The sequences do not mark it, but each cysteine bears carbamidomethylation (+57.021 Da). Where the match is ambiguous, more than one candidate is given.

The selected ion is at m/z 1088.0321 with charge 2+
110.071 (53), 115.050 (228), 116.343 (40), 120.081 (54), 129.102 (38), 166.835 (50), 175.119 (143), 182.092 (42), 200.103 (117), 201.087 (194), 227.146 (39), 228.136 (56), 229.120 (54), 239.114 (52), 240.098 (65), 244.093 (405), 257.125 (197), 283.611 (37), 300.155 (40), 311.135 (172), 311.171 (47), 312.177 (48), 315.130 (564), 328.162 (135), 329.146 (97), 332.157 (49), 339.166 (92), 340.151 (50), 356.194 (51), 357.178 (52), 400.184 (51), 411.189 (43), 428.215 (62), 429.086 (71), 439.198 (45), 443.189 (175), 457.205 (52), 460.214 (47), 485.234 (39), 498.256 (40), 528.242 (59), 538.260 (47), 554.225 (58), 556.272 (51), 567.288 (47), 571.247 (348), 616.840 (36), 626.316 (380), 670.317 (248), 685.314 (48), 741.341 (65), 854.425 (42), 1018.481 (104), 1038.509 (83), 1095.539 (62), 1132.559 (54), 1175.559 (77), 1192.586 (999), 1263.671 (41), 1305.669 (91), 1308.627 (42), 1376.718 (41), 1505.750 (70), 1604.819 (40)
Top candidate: [Carbamyl]-AEAQQVEALPGPSLDQWHR
Match confidence: 99%
Molecular formula: C94H143N29O31
Matched intensity: 81%
Cleavages seen: 17 of 18
Protein's organism: Homo sapiens
Neutral mass: 2174.050 Da
Order taken from the database: P12-S13
Fragment ions: 1192.586 = y10; 315.130 = b3; 244.093 = b2; 626.316 = y4; 571.247 = b5; 670.317 = b6; 115.050 = b1; 257.125 = int. QQ; 201.087 = int. EA; 443.189 = b4; 311.135 = int. EAQ-H2O; 175.119 = y1; 328.162 = int. AQQ; 200.103 = int. AQ; 329.146 = int. EAQ; 339.166 = int. PGPS; 1305.669 = y11; 1038.509 = y8; 1175.559 = y10-NH3; 1505.750 = y13; 741.341 = y5; 1095.539 = y9; 428.215 = int. QVEA; 554.225 = b5-NH3; 228.136 = int. QV; 229.120 = int. VE; 110.071 = H immonium; 457.205 = int. EAQQ; 357.178 = int. QVE; 356.194 = int. QQV; 312.177 = y2; 854.425 = y6; 1376.718 = y12; 1604.819 = y14; 498.256 = y3; 300.155 = int. VEA; 485.234 = int. QQVE

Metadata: The sample originates from Homo sapiens. Conditions of this sample: clinical group: histologically normal; time: adult; material: CD4+ T cells; extract: basic reversed-phase peptide fractionation; method: basic reversed-phase fractionation, LTQ Orbitrap Velos; fraction: 06. The sample was digested using trypsin. Fragmentation method: HCD.